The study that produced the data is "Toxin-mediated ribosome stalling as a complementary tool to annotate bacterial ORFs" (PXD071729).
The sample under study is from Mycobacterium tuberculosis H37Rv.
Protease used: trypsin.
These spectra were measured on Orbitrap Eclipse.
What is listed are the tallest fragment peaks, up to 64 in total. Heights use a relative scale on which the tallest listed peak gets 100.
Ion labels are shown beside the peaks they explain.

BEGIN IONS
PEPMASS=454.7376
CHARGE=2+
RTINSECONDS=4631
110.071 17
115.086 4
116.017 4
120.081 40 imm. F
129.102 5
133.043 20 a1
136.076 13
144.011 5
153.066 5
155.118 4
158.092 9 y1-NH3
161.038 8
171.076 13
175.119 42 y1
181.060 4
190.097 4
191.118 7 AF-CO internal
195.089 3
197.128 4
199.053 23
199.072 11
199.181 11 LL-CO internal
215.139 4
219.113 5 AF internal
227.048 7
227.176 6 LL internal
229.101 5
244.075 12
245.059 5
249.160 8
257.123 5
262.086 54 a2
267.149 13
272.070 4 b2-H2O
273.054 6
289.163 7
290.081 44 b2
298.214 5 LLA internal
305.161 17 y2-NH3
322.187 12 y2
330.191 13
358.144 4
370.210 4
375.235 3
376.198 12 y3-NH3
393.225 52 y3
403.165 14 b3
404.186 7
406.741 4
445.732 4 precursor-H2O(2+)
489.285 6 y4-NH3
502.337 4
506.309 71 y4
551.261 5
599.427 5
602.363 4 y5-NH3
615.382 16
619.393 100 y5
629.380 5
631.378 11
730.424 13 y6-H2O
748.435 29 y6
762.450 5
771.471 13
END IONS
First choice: C(cam)ELLAFR (prob. 0.99)
PTMs: carbamidomethylation on C1; Chemical formula: C40H65N11O11S; Matched intensity: 66%; Bonds covered: 6 of 6; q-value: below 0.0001; Protein match: Uncharacterized protein (Rv0613c, I6Y897)